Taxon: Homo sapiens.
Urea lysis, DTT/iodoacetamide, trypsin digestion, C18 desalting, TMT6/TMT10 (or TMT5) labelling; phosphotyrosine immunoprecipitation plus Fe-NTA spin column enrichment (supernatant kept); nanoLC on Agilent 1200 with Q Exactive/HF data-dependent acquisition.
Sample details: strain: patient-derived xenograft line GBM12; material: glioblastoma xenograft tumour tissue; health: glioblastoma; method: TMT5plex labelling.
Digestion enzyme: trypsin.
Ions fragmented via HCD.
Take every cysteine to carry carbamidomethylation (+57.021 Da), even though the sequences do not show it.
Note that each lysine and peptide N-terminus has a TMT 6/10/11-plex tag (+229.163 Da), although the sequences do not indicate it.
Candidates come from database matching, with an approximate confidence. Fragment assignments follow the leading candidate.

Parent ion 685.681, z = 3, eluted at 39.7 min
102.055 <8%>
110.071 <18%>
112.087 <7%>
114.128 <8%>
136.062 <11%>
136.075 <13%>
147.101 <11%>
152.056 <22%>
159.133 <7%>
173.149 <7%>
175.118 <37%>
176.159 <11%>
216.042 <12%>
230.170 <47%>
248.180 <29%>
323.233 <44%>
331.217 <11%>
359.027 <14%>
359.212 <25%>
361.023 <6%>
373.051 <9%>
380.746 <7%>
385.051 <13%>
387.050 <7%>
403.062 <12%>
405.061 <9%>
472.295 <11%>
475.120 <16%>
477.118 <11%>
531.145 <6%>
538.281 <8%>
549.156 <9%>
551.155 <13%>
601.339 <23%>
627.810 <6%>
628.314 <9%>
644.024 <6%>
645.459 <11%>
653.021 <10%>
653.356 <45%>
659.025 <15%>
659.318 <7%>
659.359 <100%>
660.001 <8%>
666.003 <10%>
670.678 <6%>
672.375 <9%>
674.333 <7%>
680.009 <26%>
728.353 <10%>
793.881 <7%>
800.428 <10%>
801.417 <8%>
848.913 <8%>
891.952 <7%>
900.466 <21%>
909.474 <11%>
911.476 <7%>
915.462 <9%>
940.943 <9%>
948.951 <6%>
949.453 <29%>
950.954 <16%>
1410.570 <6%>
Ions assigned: 175.118 (y1), 645.459 (y3), 323.233 (y3 2+), 380.746 (y4 2+), 627.810 (y7 2+), 848.913 (y11 2+), 359.212 (b1), 472.295 (b2), 601.339 (b3), 672.375 (b4), 801.417 (b5), 915.462 (b6), 1410.570 (b9), 331.217 (a1), 653.021 (prec-H3PO4 3+), 680.009 (prec-NH3 3+), 102.055 (E immonium), 110.071 (H immonium), 112.087 (R-NH3 immonium), 136.075 (Y immonium), 216.042 (Y(ph) immonium), 230.170 (intact tag), 628.314 (y7 2+ 13C)
Shortlist: {"ELEAENY(ph)HDIKR": "99%"}
Calculated mass: 2054.0240 Da | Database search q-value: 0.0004 | Source protein: Spectrin beta chain, non-erythrocytic 1 (SPTBN1, Q01082) | Residues: 487-498 | Taxon: Homo sapiens | Measured neutral mass: 2054.021 Da | Residues the ladder does not order: Y7-H8, I10-K11